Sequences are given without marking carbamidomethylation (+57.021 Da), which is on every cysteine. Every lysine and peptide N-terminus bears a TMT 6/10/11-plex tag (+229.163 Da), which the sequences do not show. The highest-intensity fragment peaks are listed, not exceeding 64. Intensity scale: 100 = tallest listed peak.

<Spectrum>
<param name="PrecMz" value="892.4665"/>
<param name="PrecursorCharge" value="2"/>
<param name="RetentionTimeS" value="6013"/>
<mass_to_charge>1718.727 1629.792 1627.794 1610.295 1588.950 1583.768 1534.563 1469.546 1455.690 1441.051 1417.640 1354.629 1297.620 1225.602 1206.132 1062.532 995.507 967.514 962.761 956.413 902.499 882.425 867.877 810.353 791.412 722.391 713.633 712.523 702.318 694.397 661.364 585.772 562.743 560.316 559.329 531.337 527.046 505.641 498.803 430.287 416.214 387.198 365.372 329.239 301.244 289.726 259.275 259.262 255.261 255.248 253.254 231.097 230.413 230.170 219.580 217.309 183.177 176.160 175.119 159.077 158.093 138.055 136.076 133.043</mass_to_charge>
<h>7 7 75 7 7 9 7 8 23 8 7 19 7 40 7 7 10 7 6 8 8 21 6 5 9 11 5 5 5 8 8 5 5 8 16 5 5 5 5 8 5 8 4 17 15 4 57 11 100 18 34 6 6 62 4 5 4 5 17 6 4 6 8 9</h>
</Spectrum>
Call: VTEYCLQTGVTGAR (very strong, 99%)
Mods: only the fixed ones
Chemical formula: C73[13C]4H127N20[15N]O25S
Matched intensity: 40%
Bond coverage: 9 of 13
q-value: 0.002
Protein's organism: Mytilus galloprovincialis
Order not shown by the fragments: G9-A13
Fragment annotation: 133.04 = immonium C(cam), 136.08 = immonium Y, 158.09 = y1-17, 175.12 = y1, 230.17 = intact tag, 301.24 = a1, 329.24 = b1, 387.20 = y4-17, 430.29 = b2, 531.34 = a3, 559.33 = b3, 560.32 = y6, 661.36 = y7, 694.40 = a4, 722.39 = b4, 882.43 = b5, 902.50 = y9, 967.51 = a6, 995.51 = b6, 1062.53 = y10, 1225.60 = y11, 1354.63 = y12, 1455.69 = y13

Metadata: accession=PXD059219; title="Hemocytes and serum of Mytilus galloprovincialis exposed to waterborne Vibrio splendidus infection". Species of origin: Mytilus galloprovincialis. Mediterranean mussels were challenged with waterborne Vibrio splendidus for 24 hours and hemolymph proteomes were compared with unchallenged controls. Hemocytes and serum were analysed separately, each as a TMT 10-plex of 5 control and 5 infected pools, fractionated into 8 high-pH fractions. Peptides were generated by digestion with trypsin. Mass spectrometer: LTQ Orbitrap Elite.